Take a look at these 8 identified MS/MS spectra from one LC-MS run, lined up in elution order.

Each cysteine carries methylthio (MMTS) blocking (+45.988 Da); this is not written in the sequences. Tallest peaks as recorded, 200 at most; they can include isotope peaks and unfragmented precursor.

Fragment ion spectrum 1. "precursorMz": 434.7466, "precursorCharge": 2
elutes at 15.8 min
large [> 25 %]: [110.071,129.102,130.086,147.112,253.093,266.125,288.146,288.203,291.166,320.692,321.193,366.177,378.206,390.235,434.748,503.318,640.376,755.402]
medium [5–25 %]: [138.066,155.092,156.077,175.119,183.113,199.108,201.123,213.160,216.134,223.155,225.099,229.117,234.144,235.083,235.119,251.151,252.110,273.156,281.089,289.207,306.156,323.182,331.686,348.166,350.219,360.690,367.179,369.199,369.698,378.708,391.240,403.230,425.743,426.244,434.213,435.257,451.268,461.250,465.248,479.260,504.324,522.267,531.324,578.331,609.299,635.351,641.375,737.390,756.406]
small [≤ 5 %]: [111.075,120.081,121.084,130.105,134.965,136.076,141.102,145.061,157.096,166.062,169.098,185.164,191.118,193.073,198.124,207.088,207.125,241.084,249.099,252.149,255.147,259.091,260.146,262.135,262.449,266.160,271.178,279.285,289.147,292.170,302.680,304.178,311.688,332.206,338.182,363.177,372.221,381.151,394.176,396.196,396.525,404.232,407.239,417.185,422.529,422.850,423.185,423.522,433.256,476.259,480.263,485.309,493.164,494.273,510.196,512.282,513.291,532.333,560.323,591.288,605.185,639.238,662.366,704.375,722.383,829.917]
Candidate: IDHIVGSK (0.99)
Elemental formula: C38H65N11O12; Share of listed intensity explained: 73%; From protein: LINE-1 retrotransposable element ORF2 protein (O00370); Location: 204-211; Stretches of unproven order: none
Marked peaks:
ion	m/z
imm(H)	110.071
imm(H) 13C	111.075
y1-H2O	129.102
y1-NH3	130.086
y1-H2O 13C	130.105
int(GS)	145.061
y1	147.112
int(VG)	157.096
int(IV-CO)	185.164
a2	201.123
int(IV)	213.160
y2-H2O	216.134
int(HI-CO)	223.155
int(DH-CO)	225.099
b2	229.117
y2	234.144
int(HI)	251.151
int(DH)	253.093
y3-H2O	273.156
y3	291.166
y3 13C	292.170
y6-H2O²⁺	311.688
y6²⁺	320.692
y6²⁺ 13C	321.193
a3	338.182
b3-H2O	348.166
int(HIV)	350.219
b3	366.177
b3 13C	367.179
y7-H2O²⁺	369.199
y7-H2O²⁺ 13C	369.698
y4-H2O	372.221
y7²⁺	378.206
y7²⁺ 13C	378.708
y4	390.235
y4 13C	391.240
int(HIVG)	407.239
precursor-H2O²⁺	425.743
precursor-H2O²⁺ 13C	426.244
precursor²⁺	434.748
a4	451.268
b4-H2O	461.250
int(DHIV)	465.248
b4	479.260
b4 13C	480.263
y5-H2O	485.309
y5	503.318
y5 13C	504.324
b5-H2O	560.323
b5	578.331
b6	635.351
y6	640.376
y6 13C	641.375
b7-H2O	704.375
b7	722.383
y7-H2O	737.390
y7	755.402
y7 13C	756.406
Looks chimeric with: NHEEEMKDLR, charge 3, m/z 434.20; its peaks: y1 175.119, b2 252.110, y2 288.203, b3 381.151, y3 403.230, b4 510.196, y4 531.324, b5 639.238, y5 662.366

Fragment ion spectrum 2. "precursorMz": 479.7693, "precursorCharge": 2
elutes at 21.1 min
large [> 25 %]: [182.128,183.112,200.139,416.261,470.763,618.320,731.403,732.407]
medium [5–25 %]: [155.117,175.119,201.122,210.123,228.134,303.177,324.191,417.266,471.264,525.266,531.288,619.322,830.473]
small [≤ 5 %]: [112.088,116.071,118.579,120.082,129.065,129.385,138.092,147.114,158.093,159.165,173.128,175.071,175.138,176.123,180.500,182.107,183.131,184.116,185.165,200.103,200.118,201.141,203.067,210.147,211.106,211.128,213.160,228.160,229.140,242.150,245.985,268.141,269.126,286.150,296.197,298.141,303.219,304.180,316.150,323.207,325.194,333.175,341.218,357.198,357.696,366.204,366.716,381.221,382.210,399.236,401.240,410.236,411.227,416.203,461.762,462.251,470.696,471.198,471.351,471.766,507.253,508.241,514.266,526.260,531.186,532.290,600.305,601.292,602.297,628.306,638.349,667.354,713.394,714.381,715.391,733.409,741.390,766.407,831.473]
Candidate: QVLSDLQR (0.99)
Elemental formula: C40H71N13O14; Share of listed intensity explained: 87%; From protein: LINE-1 retrotransposable element ORF2 protein (O00370); Location: 127-134; Stretches of unproven order: none
Marked peaks:
ion	m/z
imm(R-NH3)	112.088
y1-NH3	158.093
int(LS-CO)	173.128
int(SD-CO)	175.071
y1	175.119
y1 13C	176.123
int(LS-H2O)	183.112
int(LS-H2O) 13C	184.116
int(VL-CO)	185.165
a2	200.139
int(LS)	201.122
a2 13C	201.141
int(SD)	203.067
b2-H2O	210.123
b2-NH3	211.106
b2-H2O 13C	211.128
int(VL)	213.160
b2	228.134
int(LQ)	242.150
y2-NH3	286.150
int(LSD-H2O)	298.141
y2	303.177
y2 13C	304.180
int(LSD)	316.150
b3-H2O	323.207
b3-NH3	324.191
b3-NH3 13C	325.194
b3	341.218
y6-H2O²⁺	357.198
y6-NH3²⁺	357.696
y6²⁺	366.204
y3-NH3	399.236
b4-H2O	410.236
b4-NH3	411.227
y3	416.261
y3 13C	417.266
precursor-H2O²⁺	470.763
precursor-H2O²⁺ 13C	471.264
precursor-H2O²⁺ 13C2	471.766
y4-NH3	514.266
b5-H2O	525.266
y4	531.288
y4 13C	532.290
y5-H2O	600.305
y5-NH3	601.292
y5-NH3 13C	602.297
y5	618.320
y5 13C	619.322
b6-H2O	638.349
y6-H2O	713.394
y6-NH3	714.381
y6	731.403
y6 13C	732.407
y6 13C2	733.409
b7-H2O	766.407
y7	830.473
y7 13C	831.473

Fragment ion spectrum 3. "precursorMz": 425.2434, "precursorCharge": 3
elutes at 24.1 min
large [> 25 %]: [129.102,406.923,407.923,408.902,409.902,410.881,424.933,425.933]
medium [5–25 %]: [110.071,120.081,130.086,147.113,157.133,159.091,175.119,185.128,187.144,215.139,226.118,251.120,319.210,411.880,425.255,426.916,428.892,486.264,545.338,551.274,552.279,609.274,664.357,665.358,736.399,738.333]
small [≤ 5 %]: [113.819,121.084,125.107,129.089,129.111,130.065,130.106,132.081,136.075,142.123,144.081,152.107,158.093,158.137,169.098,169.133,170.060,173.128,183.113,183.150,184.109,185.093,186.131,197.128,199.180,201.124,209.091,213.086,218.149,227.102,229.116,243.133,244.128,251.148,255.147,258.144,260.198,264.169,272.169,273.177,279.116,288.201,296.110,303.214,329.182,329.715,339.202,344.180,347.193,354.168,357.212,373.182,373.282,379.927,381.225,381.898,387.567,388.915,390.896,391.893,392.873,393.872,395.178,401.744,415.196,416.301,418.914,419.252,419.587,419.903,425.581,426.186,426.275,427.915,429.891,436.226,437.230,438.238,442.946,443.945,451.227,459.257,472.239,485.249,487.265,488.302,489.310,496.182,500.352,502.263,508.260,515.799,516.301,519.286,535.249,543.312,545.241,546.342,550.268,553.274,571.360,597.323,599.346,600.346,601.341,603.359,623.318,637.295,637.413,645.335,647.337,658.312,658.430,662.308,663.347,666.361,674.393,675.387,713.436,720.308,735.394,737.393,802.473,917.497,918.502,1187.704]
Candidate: DKIDKWDLIK (0.90)
Elemental formula: C59H96N14O17; Share of listed intensity explained: 14%; From protein: LINE-1 retrotransposable element ORF2 protein (O00370); Location: 1006-1015; Stretches of unproven order: D1-K2
Marked peaks:
ion	m/z
y1-H2O	129.102
y1-NH3	130.086
y1	147.113
imm(W)	159.091
y3²⁺	187.144
b2-H2O	226.118
b2-NH3	227.102
b2	244.128
y2	260.198
y5-NH3²⁺	329.182
b3-H2O	339.202
b3	357.212
y3	373.282
y6²⁺	401.744
b7²⁺	451.227
y7²⁺	459.257
b4	472.239
y4	488.302
y4 13C	489.310
y8²⁺	515.799
y8²⁺ 13C	516.301
y5	674.393
y6	802.473
y7	917.497
y7 13C	918.502

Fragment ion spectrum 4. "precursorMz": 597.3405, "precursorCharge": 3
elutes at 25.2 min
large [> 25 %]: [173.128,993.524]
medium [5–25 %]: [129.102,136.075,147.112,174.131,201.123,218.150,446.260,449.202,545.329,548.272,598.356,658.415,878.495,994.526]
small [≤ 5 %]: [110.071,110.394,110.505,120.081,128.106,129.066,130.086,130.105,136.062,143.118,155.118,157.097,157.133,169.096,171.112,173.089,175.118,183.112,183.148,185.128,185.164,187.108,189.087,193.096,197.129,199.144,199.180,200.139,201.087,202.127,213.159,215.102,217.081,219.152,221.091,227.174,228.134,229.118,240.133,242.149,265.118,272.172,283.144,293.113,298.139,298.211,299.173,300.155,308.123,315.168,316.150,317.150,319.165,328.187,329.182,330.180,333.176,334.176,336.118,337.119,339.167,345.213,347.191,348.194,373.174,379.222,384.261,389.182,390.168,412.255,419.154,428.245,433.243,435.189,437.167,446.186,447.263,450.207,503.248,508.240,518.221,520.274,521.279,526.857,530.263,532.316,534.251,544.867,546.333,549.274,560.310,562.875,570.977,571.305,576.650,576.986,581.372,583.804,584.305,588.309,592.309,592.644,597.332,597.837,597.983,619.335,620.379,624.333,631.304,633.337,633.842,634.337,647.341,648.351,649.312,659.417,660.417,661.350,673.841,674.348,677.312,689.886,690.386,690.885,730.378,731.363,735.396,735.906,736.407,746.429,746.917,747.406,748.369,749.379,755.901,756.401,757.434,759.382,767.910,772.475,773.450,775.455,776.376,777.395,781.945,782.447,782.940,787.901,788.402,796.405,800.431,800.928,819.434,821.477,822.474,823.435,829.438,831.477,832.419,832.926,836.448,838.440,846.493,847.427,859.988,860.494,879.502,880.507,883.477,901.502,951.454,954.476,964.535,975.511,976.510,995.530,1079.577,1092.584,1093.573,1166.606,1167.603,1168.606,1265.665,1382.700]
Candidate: AGVAILVSDKTDFKPTK (0.90)
Elemental formula: C81H136N20O25; Share of listed intensity explained: 13%; From protein: LINE-1 retrotransposable element ORF2 protein (O00370); Location: 72-88; Stretches of unproven order: F13-K14, P15-T16
Marked peaks:
ion	m/z
imm(F)	120.081
b2	129.066
y1-H2O	129.102
y1-NH3	130.086
y1-H2O 13C	130.105
y1	147.112
a3	200.139
b3	228.134
b4	299.173
y3-NH3	328.187
y3	345.213
a5	384.261
b5	412.255
y10²⁺	583.804
y10²⁺ 13C	584.305
y5	620.379
y11-H2O²⁺	624.333
y11²⁺	633.337
y11²⁺ 13C	633.842
y12²⁺	689.886
y12²⁺ 13C	690.386
y12²⁺ 13C2	690.885
y6	735.396
y13²⁺	746.429
y14²⁺	781.945
y14²⁺ 13C	782.447
y7-NH3	819.434
y15²⁺	831.477
y7	836.448
y16²⁺	859.988
y16²⁺ 13C	860.494
y8	964.535
y9	1079.577
y10	1166.606
y10 13C	1167.603
y10 13C2	1168.606
y11	1265.665

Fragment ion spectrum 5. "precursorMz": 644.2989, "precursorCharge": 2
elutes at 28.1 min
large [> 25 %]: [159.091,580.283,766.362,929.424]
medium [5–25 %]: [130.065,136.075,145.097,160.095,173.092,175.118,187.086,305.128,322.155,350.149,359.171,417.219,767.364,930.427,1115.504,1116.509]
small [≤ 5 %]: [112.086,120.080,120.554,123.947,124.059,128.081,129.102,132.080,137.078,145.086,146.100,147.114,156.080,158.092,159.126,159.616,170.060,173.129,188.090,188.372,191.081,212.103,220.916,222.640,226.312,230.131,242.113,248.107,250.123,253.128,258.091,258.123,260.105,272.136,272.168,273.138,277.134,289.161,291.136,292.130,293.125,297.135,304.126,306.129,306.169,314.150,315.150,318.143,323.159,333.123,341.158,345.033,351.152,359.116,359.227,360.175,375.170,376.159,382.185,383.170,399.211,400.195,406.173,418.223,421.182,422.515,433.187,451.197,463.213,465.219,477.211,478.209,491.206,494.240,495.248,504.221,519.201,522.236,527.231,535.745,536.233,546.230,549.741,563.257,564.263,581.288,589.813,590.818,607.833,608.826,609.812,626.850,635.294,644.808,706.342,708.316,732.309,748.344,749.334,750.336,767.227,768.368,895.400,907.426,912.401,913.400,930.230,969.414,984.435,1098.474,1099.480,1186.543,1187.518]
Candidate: TAWYWYQNR (0.99)
Elemental formula: C62H78N16O15; Share of listed intensity explained: 85%; From protein: LINE-1 retrotransposable element ORF2 protein (O00370); Location: 886-894; Stretches of unproven order: none
Marked peaks:
ion	m/z
imm(R-NH3)	112.086
imm(Y)	136.075
imm(Y) 13C	137.078
a2	145.097
a2 13C	146.100
y1-NH3	158.092
imm(W)	159.091
imm(W) 13C	160.095
b2	173.092
y1	175.118
int(AW)	258.123
y2-NH3	272.136
y2-NH3 13C	273.138
y2	289.161
int(YQ)	292.130
int(WY-CO)	322.155
int(WY-CO) 13C	323.159
b3-H2O	341.158
int(WY)	350.149
int(WY) 13C	351.152
b3	359.171
b3 13C	360.175
y5-NH3²⁺	375.170
y3-H2O	399.211
y3-NH3	400.195
int(YQN)	406.173
y3	417.219
y3 13C	418.223
y6²⁺	465.219
int(WYQ)	478.209
a4	494.240
a4 13C	495.248
b4-H2O	504.221
b4	522.236
y7-NH3²⁺	549.741
y4-NH3	563.257
y4-NH3 13C	564.263
y4	580.283
y4 13C	581.288
precursor-H2O²⁺	635.294
b5	708.316
y5-NH3	749.334
y5-NH3 13C	750.336
y5	766.362
y5 13C	767.364
y5 13C2	768.368
y6-NH3	912.401
y6-NH3 13C	913.400
y6	929.424
y6 13C	930.427
y7-NH3	1098.474
y7-NH3 13C	1099.480
y7	1115.504
y7 13C	1116.509
y8	1186.543

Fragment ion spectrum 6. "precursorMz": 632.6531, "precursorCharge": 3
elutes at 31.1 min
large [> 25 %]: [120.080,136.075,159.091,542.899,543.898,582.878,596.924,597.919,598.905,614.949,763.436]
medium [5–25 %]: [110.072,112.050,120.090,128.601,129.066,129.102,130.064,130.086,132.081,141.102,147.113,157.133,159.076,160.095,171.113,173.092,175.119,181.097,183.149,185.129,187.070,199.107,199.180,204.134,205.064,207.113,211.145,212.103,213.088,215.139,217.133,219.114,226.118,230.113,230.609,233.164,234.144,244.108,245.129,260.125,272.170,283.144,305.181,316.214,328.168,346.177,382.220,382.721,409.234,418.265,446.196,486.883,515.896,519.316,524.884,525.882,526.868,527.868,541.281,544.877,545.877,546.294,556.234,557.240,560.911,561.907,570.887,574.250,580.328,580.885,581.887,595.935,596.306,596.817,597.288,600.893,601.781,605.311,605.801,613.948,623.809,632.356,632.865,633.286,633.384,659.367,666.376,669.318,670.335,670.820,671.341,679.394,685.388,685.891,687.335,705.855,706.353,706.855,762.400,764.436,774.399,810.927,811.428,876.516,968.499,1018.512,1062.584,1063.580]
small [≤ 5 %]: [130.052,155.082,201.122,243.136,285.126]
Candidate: QTESQIM(ox)GELPFTIASK (0.99)
Elemental formula: C82H134N20O29S; Share of listed intensity explained: 22%; From protein: LINE-1 retrotransposable element ORF2 protein (O00370); Location: 748-764; Stretches of unproven order: Q1-T2, E3-Q5, G8-E9
Marked peaks:
ion	m/z
imm(F)	120.080
y1-H2O	129.102
y1-NH3	130.086
y1	147.113
y4-NH3²⁺	201.122
b2-H2O	212.103
b2-NH3	213.088
b2	230.113
y2	234.144
y3	305.181
int(PFT)	346.177
y7²⁺	382.220
y7²⁺ 13C	382.721
y4	418.265
y5	519.316
b5-H2O	556.234
b5-H2O 13C	557.240
b5	574.250
y11-H2O²⁺	596.306
y11²⁺	605.311
y6	666.376
b6-H2O	669.318
b6	687.335
y7	763.436
y7 13C	764.436
y8	876.516
y10	1062.584
y10 13C	1063.580

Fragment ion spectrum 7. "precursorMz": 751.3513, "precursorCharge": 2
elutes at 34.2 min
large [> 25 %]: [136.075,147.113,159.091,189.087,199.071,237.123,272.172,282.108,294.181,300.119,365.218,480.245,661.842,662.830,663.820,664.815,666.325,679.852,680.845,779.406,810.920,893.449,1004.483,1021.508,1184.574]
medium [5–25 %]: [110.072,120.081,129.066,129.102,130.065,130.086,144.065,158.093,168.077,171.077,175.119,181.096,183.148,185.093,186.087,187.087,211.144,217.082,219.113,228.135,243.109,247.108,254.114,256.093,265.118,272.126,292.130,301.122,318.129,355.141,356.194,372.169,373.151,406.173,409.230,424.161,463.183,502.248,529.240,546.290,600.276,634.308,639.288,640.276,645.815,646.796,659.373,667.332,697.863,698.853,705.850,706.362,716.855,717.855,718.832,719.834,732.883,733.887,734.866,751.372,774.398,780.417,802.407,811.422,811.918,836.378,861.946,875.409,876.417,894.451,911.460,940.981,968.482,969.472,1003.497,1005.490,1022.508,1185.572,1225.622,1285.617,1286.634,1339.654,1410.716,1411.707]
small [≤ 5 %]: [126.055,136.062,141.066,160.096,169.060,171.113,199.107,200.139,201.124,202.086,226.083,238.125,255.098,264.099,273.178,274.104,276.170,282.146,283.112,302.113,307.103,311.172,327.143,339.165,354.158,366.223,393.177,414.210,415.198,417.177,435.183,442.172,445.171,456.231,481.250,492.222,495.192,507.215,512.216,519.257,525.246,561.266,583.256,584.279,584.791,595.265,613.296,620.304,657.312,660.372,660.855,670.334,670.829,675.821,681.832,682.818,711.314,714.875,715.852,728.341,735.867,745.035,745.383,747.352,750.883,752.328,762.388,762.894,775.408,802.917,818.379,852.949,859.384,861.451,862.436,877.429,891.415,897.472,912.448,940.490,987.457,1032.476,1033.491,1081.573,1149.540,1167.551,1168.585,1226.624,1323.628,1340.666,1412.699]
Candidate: DTTYQNLWDAFK (0.99)
Elemental formula: C69H96N16O22; Share of listed intensity explained: 52%; From protein: LINE-1 retrotransposable element ORF2 protein (O00370); Location: 281-292; Stretches of unproven order: D1-T2
Marked peaks:
ion	m/z
imm(F)	120.081
y1-H2O	129.102
y1-NH3	130.086
imm(Y)	136.075
y1	147.113
imm(W)	159.091
imm(W) 13C	160.096
a2	189.087
b2-H2O	199.071
int(NL-CO)	200.139
b2	217.082
int(AF)	219.113
int(NL)	228.135
int(TY-CO)	237.123
int(TY-CO) 13C	238.125
int(QN)	243.109
int(TY-H2O)	247.108
int(TY)	265.118
y2-H2O	276.170
int(YQ)	292.130
y2	294.181
b3-H2O	300.119
b3-H2O 13C	301.122
int(WD)	302.113
b3	318.129
int(QNL)	356.194
y3	365.218
y3 13C	366.223
int(WDA)	373.151
int(TYQ)	393.177
int(YQN)	406.173
int(LWD)	415.198
b4-H2O	463.183
y4	480.245
y4 13C	481.250
y8-H2O²⁺	502.248
int(TYQN)	507.215
int(YQNL)	519.257
int(NLWD)	529.240
y9-NH3²⁺	584.279
y10-H2O²⁺	634.308
y5	666.325
y5 13C	667.332
y6-NH3	762.388
y6	779.406
b7	836.378
y7-NH3	876.417
y7	893.449
y7 13C	894.451
y8-H2O	1003.497
y8-NH3	1004.483
y8-NH3 13C	1005.490
y8	1021.508
y8 13C	1022.508
y9-NH3	1167.551
y9	1184.574
y9 13C	1185.572
y10	1285.617

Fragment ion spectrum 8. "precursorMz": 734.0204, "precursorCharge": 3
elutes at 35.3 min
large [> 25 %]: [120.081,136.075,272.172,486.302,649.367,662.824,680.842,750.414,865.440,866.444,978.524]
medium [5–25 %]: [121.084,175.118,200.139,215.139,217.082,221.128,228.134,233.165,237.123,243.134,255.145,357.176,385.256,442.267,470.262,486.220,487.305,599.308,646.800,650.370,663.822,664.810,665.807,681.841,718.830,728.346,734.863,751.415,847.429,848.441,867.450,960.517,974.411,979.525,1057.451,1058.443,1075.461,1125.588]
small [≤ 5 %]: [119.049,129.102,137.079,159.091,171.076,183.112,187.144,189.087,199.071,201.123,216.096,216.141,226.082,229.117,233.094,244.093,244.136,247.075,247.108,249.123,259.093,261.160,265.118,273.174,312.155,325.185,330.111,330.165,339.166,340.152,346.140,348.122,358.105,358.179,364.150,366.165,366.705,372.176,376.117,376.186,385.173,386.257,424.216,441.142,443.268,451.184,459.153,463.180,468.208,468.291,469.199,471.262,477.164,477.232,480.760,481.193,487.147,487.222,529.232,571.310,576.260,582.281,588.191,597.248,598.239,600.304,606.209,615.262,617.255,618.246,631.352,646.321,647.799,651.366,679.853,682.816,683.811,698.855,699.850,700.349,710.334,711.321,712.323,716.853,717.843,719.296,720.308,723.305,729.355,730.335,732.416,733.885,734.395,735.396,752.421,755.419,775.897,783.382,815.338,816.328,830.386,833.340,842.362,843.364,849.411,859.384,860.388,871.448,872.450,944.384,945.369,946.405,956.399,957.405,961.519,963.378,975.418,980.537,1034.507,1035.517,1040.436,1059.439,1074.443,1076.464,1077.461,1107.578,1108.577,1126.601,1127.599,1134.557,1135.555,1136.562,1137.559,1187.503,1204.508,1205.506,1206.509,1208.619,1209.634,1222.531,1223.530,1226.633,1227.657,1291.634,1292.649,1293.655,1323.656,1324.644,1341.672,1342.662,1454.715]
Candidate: LENLEEMDTFLDTYTLPR (0.99)
Elemental formula: C97H150N22O34S; Share of listed intensity explained: 78%; From protein: LINE-1 retrotransposable element ORF2 protein (O00370); Location: 423-440; Stretches of unproven order: L1-E2
Marked peaks:
ion	m/z
imm(F)	120.081
imm(F) 13C	121.084
imm(Y)	136.075
imm(Y) 13C	137.079
y1	175.118
int(DT-CO)	189.087
int(DT-H2O)	199.071
int(NL-CO)	200.139
int(LD-CO)	201.123
a2	215.139
int(EN-CO)	216.096
a2 13C	216.141
int(DT)	217.082
int(TF-CO)	221.128
int(EN-H2O)	226.082
int(NL)	228.134
int(LD)	229.117
int(FL-CO)	233.165
int(TY-CO)	237.123
b2	243.134
int(EN)	244.093
b2 13C	244.136
int(MD)	247.075
int(TY-H2O)	247.108
int(TF)	249.123
y2-NH3	255.145
int(EE)	259.093
int(FL)	261.160
int(TY)	265.118
y2	272.172
y2 13C	273.174
int(LDT-H2O)	312.155
y5²⁺	325.185
int(MDT-H2O)	330.111
int(LDT)	330.165
b3-H2O	339.166
b3-NH3	340.152
int(DTF-H2O)	346.140
int(MDT)	348.122
b3	357.176
int(EMD-H2O)	358.105
b3 13C	358.179
int(DTF)	364.150
int(TYT)	366.165
y6-H2O²⁺	366.705
int(LEE)	372.176
int(EMD)	376.117
int(FLD)	376.186
y3	385.256
y3 13C	386.257
y7-H2O²⁺	424.216
a4	442.267
a4 13C	443.268
y4-H2O	468.291
b4	470.262
b4 13C	471.262
int(EMDT)	477.164
int(DTFL)	477.232
y8-H2O²⁺	480.760
int(DTYT)	481.193
int(ENLE)	486.220
y4	486.302
int(ENLE) 13C	487.222
y4 13C	487.305
a5	571.310
b5-NH3	582.281
b5	599.308
y5-H2O	631.352
y5	649.367
y5 13C	650.370
y11-NH3²⁺	662.824
a6	700.349
b6-H2O	710.334
b6-NH3	711.321
b6-NH3 13C	712.323
b6	728.346
b6 13C	729.355
y6	750.414
y6 13C	751.415
y6 13C2	752.421
b7-NH3	842.362
b7-NH3 13C	843.364
y7-H2O	847.429
b7	859.384
b7 13C	860.388
y7	865.440
y7 13C	866.444
y7 13C2	867.450
b8-H2O	956.399
b8-H2O 13C	957.405
y8-H2O	960.517
y8-H2O 13C	961.519
b8	974.411
b8 13C	975.418
y8	978.524
y8 13C	979.525
y8 13C2	980.537
b9-H2O	1057.451
b9	1075.461
b9 13C	1076.464
b9 13C2	1077.461
y9-H2O	1107.578
y9-H2O 13C	1108.577
y9	1125.588
y9 13C	1126.601
y9 13C2	1127.599
b10-H2O	1204.508
b10-H2O 13C	1205.506
b10-H2O 13C2	1206.509
y10-H2O	1208.619
b10	1222.531
b10 13C	1223.530
y10	1226.633
y11-H2O	1323.656
y11	1341.672

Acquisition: The sample was obtained from Homo sapiens. Purified recombinant human LINE-1 ORF2p was cross-linked with the reagent BS3 to obtain distance restraints for structural modelling. Full-length ORF2p was cross-linked at different BS3 amounts or times. Experimental condition: material: purified full-length ORF2p protein; treatment: BS3 cross-linker. Digestion protease: trypsin. Instrument: Orbitrap Exploris 480; fragmentation: HCD.